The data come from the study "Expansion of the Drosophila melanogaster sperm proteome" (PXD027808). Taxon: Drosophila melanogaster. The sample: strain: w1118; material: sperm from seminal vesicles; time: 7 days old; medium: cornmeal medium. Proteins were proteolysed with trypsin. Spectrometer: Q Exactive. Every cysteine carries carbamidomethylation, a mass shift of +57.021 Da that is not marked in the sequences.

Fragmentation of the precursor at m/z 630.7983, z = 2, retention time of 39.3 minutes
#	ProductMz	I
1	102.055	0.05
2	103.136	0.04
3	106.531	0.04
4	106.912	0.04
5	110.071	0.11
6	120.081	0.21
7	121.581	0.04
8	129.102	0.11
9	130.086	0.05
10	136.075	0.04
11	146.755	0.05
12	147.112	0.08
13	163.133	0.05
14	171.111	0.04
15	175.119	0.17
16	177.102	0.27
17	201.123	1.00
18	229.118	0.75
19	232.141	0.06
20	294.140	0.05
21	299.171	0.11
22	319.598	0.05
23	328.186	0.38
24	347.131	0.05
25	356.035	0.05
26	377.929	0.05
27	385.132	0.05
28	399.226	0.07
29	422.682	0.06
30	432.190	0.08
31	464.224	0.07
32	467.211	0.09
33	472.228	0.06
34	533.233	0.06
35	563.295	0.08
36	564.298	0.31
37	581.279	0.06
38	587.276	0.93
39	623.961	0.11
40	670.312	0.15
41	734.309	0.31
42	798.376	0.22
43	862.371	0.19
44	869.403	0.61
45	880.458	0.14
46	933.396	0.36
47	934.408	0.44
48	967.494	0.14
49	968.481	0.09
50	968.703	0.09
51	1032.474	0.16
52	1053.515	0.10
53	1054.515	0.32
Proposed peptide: DIVAQM[+15.9949]PEEGR, probability 0.99
Modifications: oxidation on M6
Calculated monoisotopic mass: 1259.5816 Da
Error: +0.4 ppm
Matched intensity: 56%
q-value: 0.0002
Source protein: Dynein heavy chain at 62B (Dhc62B, Q7KVA7)
Taxon: Drosophila melanogaster
Measured neutral mass: 1259.582 Da
Fragment assignments: y1 175.119; y2 232.141; y5 587.276; y5²⁺ 294.140; y6 734.309; y7 862.371; y8 933.396; y8²⁺ 467.211; y9 1032.474; b2 229.118; b3 328.186; b4 399.226; y6-CH4SO 670.312; y7-CH4SO 798.376; y7-H2O²⁺ 422.682; y9-CH4SO 968.481; a2 201.123; internal VA 171.111; internal VAQ 299.171; E immonium 102.055